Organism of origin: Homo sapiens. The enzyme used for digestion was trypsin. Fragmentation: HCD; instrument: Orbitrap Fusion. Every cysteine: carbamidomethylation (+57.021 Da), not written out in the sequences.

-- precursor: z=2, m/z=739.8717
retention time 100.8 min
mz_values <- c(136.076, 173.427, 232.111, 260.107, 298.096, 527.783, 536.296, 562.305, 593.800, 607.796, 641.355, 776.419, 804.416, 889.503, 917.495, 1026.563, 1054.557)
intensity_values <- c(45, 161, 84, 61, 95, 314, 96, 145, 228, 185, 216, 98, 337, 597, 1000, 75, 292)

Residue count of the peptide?
11 residues long.

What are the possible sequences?
RAIWNYIHCVF
Probability correct: 99%
Runners-up: none

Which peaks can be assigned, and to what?
mz,ion
641.36,b5
804.42,b6
917.50,b7
1054.56,b8
527.78,b8(2+)
607.80,b9(2+)
776.42,a6
889.50,a7
1026.56,a8
232.11,int CV-CO
260.11,int CV
298.10,int HC
136.08,Y immonium